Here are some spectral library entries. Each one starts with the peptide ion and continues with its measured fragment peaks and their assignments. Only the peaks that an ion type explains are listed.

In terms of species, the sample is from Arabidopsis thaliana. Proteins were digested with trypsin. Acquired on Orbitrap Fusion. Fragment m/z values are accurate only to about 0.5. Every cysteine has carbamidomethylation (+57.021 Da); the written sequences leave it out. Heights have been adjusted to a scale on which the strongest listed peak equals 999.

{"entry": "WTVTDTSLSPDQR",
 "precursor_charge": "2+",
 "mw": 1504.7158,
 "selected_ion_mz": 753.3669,
 "mz": [260.13, 270.05, 303.14, 369.16, 515.28, 585.32, 602.28, 802.38, 803.47, 903.36, 1018.60, 1019.61, 1101.50, 1119.50, 1120.51, 1218.60, 1219.64],
 "relInt": [284, 562, 645, 213, 465, 201, 721, 672, 241, 781, 583, 219, 217, 999, 760, 764, 378],
 "annotation": ["a2", "b2-H2O", "y2", "b3-H2O", "y4", "b5-H2O or y5-NH3", "y5", "y7", "y7 13C", "y8", "y9", "y9 13C", "y10-H2O", "y10", "y10 13C", "y11", "y11 13C"]}
Confidence: 99%

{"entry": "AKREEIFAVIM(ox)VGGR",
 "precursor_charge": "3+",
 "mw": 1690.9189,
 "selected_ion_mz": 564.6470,
 "mz": [175.09, 215.17, 232.14, 289.19, 388.14, 438.02, 473.27, 522.75, 535.33, 536.36, 559.00, 579.56, 614.39, 648.39, 649.24, 727.42, 747.45, 818.51, 874.56, 945.54, 946.58, 1044.58, 1045.56],
 "relInt": [324, 220, 266, 425, 844, 403, 448, 466, 999, 344, 244, 254, 246, 829, 229, 500, 717, 320, 220, 718, 264, 744, 324],
 "annotation": ["y1", "y2-NH3", "y2", "y3", "y4", "b7(2+)", "b8(2+)", "b9(2+)", "y5", "y5 13C", "parent-H2O(3+)", "b10(2+)", "b5", "y6", "y6 13C", "b6", "y7", "y8", "b7", "b8", "b8 13C", "b9", "b9 13C"]}
Confidence: 99%

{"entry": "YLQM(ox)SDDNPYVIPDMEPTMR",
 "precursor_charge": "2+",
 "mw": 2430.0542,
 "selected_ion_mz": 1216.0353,
 "mz": [389.17, 405.23, 504.30, 633.21, 764.39, 765.32, 869.48, 879.45, 955.46, 966.37, 976.52, 977.45, 1089.52, 1090.58, 1188.63, 1448.70, 1449.66],
 "relInt": [83, 96, 186, 51, 286, 43, 50, 50, 43, 63, 999, 457, 354, 290, 82, 248, 223],
 "annotation": ["y3-H2O", "b3", "y4", "y5", "y6", "y6 13C", "b7", "y7", "a8", "b8-NH3", "y8", "y8 13C", "y9", "y9 13C", "y10", "y12", "y12 13C"]}
Confidence: 99%

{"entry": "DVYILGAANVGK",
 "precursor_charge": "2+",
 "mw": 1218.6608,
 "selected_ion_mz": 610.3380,
 "mz": [129.07, 136.13, 147.25, 187.09, 204.12, 215.10, 285.19, 303.20, 378.08, 379.12, 417.29, 488.24, 489.26, 491.31, 559.45, 616.32, 617.29, 712.42, 729.43, 730.45, 842.51, 843.49, 1005.57, 1006.50],
 "relInt": [70, 589, 65, 385, 116, 309, 64, 147, 550, 89, 152, 169, 63, 145, 105, 661, 165, 62, 999, 251, 266, 109, 146, 97],
 "annotation": ["y1-H2O", "immonium Y", "y1", "a2", "y2", "b2", "y3-H2O", "y3", "b3", "b3 13C", "y4", "y5", "y5 13C", "b4", "y6", "y7", "y7 13C", "y8-NH3", "y8", "y8 13C", "y9", "y9 13C", "y10", "y10 13C"]}
Confidence: 99%

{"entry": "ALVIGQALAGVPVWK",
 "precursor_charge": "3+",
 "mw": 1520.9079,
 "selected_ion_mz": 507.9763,
 "mz": [157.10, 159.00, 185.11, 284.14, 333.21, 369.27, 529.34, 582.30, 653.48, 685.44, 756.49, 869.56, 1125.68],
 "relInt": [701, 366, 863, 353, 875, 281, 999, 500, 410, 649, 753, 211, 226],
 "annotation": ["a2", "immonium W", "b2", "b3", "y2", "a4", "y4", "b6", "b7", "y6", "y7", "y8", "y11"]}
Confidence: 99%